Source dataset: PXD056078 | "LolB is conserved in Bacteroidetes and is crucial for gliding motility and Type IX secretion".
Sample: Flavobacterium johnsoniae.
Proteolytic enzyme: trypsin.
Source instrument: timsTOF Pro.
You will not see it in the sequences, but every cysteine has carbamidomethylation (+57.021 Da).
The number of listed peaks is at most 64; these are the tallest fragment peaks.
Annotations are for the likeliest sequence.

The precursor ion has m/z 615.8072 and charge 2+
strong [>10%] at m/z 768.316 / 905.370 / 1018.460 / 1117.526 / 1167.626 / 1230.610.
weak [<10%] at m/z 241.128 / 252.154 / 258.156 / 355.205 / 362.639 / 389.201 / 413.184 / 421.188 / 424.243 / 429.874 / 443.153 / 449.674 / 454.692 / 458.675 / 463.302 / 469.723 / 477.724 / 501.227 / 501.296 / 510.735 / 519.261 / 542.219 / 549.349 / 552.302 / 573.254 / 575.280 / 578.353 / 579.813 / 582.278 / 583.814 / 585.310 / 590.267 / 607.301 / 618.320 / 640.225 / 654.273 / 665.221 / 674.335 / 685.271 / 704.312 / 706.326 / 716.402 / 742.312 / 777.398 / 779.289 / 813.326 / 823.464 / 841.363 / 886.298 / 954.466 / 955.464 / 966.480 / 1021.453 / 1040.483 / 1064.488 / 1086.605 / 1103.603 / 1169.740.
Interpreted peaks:
- y5, 654.273
- y6, 768.316
- y7, 905.370
- y8, 1018.460
- y9, 1117.526
- b4, 463.302
- y3-CH4SO, 389.201
- y6-CH4SO, 704.312
- y8-CH4SO, 954.466
- parent-CH4SO(2+), 583.814
- parent-NH3(2+), 607.301
- parent, 1230.610
Peptide: IVLHNNSM[+15.9949]MR
ID confidence: 55%
Not ruled out: IVLHNNSMM[+15.9949]R, 40%